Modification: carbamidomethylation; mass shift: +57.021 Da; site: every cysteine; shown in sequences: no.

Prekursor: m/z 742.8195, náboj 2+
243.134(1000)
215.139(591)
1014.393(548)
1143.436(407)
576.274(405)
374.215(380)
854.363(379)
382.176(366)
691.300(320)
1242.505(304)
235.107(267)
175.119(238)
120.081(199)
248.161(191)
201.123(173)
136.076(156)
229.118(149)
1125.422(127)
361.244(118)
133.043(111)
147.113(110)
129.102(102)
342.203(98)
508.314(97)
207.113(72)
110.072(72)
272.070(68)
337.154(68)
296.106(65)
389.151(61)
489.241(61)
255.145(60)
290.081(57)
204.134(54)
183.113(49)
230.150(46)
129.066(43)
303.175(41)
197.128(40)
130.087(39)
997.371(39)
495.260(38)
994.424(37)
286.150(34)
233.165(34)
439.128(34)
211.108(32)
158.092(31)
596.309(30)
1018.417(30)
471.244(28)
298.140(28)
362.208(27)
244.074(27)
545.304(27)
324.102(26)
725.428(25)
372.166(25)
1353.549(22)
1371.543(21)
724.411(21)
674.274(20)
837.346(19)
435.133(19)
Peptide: LEVECYDSDAQR (prob. 0.99)
Mods: only the fixed ones
Calculated mass: 1483.6249 Da
Bond coverage: 11 of 11
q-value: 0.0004
Source protein: E3 SUMO-protein ligase RanBP2 (LOC118263103, A0A9R0EG43)
Position in protein: 430-441
Precursor neutral mass: 1483.624 Da
Residues the ladder does not order: none
Fragment ions: 175.119 -> y1 | 303.175 -> y2 | 374.215 -> y3 | 489.241 -> y4 | 576.274 -> y5 | 691.300 -> y6 | 854.363 -> y7 | 1014.393 -> y8 | 1143.436 -> y9 | 1242.505 -> y10 | 1371.543 -> y11 | 243.134 -> b2 | 342.203 -> b3 | 471.244 -> b4 | 158.092 -> y1-NH3 | 286.150 -> y2-NH3 | 674.274 -> y6-NH3 | 997.371 -> y8-NH3 | 1125.422 -> y9-H2O | 215.139 -> a2 | 201.123 -> int. EV-CO | 211.108 -> int. EV-H2O | 229.118 -> int. EV | 272.070 -> int. EC-H2O | 290.081 -> int. EC | 296.106 -> int. CY-CO | 324.102 -> int. CY | 389.151 -> int. VEC | 439.128 -> int. CYD | 133.043 -> immonium C(cam) | 136.076 -> immonium Y

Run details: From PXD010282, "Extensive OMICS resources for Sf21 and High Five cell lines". The study covers Spodoptera frugiperda and Trichoplusia ni. Experimental condition: strain: Sf21; material: cells; extract: tryptic peptides, high pH reversed-phase prefractionated; method: MaxQuant Andromeda peak list, HCD FTMS. Protease used: trypsin. The peak lists were processed by MaxQuant, which moves fragments of known charge to their 1+ m/z.